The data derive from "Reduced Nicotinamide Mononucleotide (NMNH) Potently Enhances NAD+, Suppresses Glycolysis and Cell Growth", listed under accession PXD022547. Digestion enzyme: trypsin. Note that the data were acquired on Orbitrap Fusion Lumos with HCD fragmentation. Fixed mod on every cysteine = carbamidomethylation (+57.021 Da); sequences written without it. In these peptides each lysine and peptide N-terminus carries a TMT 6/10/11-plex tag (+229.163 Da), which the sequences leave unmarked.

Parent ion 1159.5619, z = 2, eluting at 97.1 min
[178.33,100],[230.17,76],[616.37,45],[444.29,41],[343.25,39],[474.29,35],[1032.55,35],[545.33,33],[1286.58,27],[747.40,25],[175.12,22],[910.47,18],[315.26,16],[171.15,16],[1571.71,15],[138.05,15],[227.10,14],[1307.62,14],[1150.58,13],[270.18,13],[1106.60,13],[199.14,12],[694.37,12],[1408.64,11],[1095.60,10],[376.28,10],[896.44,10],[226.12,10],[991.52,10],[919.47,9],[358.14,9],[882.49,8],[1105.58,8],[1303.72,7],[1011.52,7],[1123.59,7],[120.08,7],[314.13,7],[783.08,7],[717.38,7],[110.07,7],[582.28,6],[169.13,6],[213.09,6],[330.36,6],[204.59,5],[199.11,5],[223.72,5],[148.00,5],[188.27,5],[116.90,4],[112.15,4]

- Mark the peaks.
  175.12 y1 | 444.29 y4 | 717.38 y7 | 919.47 y9 | 1032.55 y10 | 1307.62 y12 | 1408.64 y13 | 1571.71 y14 | 343.25 b1 | 474.29 b2 | 545.33 b3 | 616.37 b4 | 747.40 b5 | 910.47 b6 | 1011.52 b7 | 1286.58 b9 | 315.26 a1 | 270.18 int. VLG | 230.17 cleaved tag

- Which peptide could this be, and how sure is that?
  LMAAMYTCDIMATGDVLGR
Confidence: 0.99

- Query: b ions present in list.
  b1, b2, b3, b4, b5, b6, b7 and b9.

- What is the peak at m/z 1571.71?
  The peak at m/z 1571.71 belongs to y14, i.e. the last 14 residues (YTCDIMATGDVLGR), charge 1+.

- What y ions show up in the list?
  y1, y4, y7, y9, y10, y12, y13 and y14.